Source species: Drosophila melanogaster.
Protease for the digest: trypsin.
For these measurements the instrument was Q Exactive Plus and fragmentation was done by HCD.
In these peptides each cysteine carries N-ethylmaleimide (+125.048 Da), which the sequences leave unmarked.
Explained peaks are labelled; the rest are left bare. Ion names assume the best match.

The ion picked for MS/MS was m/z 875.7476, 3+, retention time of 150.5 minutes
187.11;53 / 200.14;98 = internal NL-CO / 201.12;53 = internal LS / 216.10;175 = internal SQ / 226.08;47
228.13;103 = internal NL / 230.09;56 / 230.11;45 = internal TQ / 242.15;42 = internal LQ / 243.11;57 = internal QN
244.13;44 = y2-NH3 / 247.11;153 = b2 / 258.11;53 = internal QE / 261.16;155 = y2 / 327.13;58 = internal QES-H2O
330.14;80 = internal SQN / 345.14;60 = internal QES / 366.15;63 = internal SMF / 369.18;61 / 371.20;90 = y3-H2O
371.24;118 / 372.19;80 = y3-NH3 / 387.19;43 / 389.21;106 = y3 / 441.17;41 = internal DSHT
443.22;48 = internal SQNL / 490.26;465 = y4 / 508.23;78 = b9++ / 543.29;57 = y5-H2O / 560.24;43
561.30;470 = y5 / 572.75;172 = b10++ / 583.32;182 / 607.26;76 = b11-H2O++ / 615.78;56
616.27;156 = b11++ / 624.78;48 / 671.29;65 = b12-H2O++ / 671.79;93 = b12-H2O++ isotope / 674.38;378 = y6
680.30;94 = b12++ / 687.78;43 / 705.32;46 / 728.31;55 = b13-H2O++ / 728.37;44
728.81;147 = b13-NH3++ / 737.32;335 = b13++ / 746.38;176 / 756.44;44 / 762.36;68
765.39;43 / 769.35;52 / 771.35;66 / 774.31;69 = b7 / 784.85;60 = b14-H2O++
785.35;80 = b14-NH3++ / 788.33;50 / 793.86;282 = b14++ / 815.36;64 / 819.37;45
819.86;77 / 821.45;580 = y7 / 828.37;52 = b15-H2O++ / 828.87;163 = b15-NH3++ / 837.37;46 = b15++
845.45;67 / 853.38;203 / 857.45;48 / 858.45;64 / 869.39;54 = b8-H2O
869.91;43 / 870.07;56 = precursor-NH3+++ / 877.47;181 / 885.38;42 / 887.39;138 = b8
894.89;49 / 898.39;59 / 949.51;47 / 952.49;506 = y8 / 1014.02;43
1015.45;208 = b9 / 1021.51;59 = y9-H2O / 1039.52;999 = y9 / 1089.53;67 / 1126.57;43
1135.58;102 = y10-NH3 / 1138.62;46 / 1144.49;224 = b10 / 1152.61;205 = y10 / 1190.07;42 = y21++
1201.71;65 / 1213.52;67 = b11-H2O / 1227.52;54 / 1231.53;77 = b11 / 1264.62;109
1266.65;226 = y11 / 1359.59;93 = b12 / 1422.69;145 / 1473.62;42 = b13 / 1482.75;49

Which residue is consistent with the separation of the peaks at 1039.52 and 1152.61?
Observed difference: 113.09. Matching residue: leucine or isoleucine (L/I). Residue mass: 113.08.

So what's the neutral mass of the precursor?
2624.221 Da, i.e. (m/z − 1.00728) × 3.

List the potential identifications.
VM[Oxidation]SDSHTLQESQNLSMFLATQNK (confidence 0.99)

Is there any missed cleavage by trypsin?
Missed sites: 0.